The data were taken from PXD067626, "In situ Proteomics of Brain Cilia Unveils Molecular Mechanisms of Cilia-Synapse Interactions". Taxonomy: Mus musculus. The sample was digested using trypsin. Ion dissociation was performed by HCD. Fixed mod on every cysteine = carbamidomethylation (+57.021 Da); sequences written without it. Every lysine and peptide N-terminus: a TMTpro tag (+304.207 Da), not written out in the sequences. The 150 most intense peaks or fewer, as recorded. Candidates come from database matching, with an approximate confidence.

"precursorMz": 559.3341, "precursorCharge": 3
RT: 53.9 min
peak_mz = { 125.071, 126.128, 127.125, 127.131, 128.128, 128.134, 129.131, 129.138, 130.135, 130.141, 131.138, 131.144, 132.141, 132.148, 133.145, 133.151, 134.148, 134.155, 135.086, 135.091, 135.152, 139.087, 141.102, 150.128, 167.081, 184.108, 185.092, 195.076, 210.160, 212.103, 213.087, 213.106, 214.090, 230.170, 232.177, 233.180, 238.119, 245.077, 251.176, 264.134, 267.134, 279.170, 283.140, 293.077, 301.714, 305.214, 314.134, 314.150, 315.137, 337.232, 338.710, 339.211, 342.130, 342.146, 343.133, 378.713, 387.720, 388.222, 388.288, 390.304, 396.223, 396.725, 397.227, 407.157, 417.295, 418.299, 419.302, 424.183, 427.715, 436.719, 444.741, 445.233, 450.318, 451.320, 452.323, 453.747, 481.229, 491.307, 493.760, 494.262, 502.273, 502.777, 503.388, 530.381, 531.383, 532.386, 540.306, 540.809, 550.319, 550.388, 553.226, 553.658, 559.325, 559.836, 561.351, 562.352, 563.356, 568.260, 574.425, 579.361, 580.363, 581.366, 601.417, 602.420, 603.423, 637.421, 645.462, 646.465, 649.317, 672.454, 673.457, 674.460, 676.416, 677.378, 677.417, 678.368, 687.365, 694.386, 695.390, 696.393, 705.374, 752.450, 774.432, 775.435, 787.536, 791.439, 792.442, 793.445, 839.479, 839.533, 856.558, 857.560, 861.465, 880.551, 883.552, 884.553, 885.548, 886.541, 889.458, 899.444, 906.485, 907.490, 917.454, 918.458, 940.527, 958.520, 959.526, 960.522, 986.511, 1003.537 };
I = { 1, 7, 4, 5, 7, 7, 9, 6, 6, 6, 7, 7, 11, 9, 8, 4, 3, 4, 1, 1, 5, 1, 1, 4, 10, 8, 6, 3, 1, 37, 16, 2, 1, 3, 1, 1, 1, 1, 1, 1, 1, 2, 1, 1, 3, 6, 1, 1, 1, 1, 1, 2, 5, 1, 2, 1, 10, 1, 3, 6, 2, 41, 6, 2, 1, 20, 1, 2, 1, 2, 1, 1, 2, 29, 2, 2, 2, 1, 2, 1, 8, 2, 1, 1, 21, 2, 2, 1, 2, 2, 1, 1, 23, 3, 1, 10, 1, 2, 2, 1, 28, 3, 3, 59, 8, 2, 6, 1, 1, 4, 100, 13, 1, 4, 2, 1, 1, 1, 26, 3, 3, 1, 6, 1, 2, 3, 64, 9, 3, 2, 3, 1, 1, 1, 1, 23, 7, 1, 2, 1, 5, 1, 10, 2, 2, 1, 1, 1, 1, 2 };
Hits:
1) ILAAPNPDEK (confidence 0.99)
Mods: only the fixed ones
Intensity explained: 83%
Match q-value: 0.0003
Cleavage: one end was not made by the enzyme
Interpreted peaks: reporter (126.128), reporter (127.125), reporter (127.131), reporter (128.128), reporter (128.134), reporter (129.131), reporter (129.138), reporter (130.135), reporter (130.141), reporter (131.138), reporter (131.144), reporter (132.141), reporter (132.148), reporter (133.145), reporter (133.151), reporter (134.148), reporter (134.155), reporter (135.152), internal PN-CO (184.108), internal PD-CO (185.092), internal PN (212.103), internal PD (213.087), internal PN M+1 (213.106), internal PD M+1 (214.090), internal DE (245.077), internal APN (283.140), cleaved tag (305.214), internal PDE (342.130), internal PDE M+1 (343.133), y4-H2O^2 (387.720), y4-H2O^2 M+1 (388.222), a1 (390.304), y4^2 (396.725), y4^2 M+1 (397.227), b1 (418.299), b1 M+1 (419.302), internal PNPD (424.183), y5-H2O^2 (444.741), y5-NH3^2 (445.233), y1 (451.320), y1 M+1 (452.323), y5^2 (453.747), y6-NH3^2 (493.760), y6-NH3^2 M+1 (494.262), y6^2 (502.273), y6^2 M+1 (502.777), a2 (503.388), b2 (531.383), b2 M+1 (532.386), internal PNPDE (553.226), prec-NH3^3 (553.658), y2-H2O (562.352), y2-H2O M+1 (563.356), a3 (574.425), y2 (580.363), y2 M+1 (581.366), b3 (602.420), b3 M+1 (603.423), a4 (645.462), a4 M+1 (646.465), b4 (673.457), b4 M+1 (674.460), y3-H2O (677.378), y3-NH3 (678.368), y3 (695.390), y3 M+1 (696.393), y4-H2O (774.432), y4-H2O M+1 (775.435), y4 (792.442), y4 M+1 (793.445), a6 (856.558), a6 M+1 (857.560), b6 (884.553), y5-NH3 (889.458), y5 (906.485), y5 M+1 (907.490), y6-NH3 (986.511), y6 (1003.537)